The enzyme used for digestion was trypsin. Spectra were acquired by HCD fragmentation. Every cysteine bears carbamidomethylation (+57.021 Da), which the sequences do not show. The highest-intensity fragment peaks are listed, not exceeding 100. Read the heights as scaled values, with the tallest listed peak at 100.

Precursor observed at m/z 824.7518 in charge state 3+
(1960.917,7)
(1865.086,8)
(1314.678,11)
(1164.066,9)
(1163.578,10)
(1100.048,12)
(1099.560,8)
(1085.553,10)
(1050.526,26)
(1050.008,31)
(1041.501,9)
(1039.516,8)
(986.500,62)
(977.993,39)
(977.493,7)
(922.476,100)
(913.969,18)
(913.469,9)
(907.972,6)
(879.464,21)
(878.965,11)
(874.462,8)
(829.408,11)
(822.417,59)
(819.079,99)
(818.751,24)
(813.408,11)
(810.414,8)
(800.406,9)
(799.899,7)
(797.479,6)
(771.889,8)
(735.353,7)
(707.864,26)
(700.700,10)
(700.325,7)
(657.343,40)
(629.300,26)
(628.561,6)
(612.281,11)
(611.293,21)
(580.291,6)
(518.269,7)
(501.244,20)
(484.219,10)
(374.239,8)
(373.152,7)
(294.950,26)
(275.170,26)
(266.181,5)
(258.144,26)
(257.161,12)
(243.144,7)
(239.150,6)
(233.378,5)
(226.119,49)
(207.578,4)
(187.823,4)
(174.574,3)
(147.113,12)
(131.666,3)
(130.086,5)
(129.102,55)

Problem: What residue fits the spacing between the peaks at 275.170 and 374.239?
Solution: It works out to 99.069, which fits valine (V) (residue mass 99.068).

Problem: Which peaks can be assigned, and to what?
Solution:
147.113  y1
275.170  y2
374.239  y3
874.462  y8
657.343  y12++
707.864  y13++
771.889  y14++
822.417  y15++
878.965  y16++
922.476  y17++
986.500  y18++
700.700  y19+++
373.152  b3
501.244  b4
629.300  b5
829.408  b7
580.291  b10++
799.899  b14++
1050.008  b19++
1099.560  b20++
1163.578  b21++
129.102  y1-H2O
130.086  y1-NH3
257.161  y2-H2O
258.144  y2-NH3
243.144  y4-NH3++
813.408  y15-H2O++
913.469  y17-H2O++
913.969  y17-NH3++
977.493  y18-H2O++
977.993  y18-NH3++
484.219  b4-NH3
611.293  b5-H2O
612.281  b5-NH3
1041.501  b9-NH3
818.751  prec-H2O+++
819.079  prec-NH3+++
518.269  internal FNKQ
800.406  b14++ isotope
879.464  y16++ isotope

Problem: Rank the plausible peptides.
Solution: {"[Gln->pyro-Glu]-QFNKQSLTQTPGREPSTSQVQK": "99%"}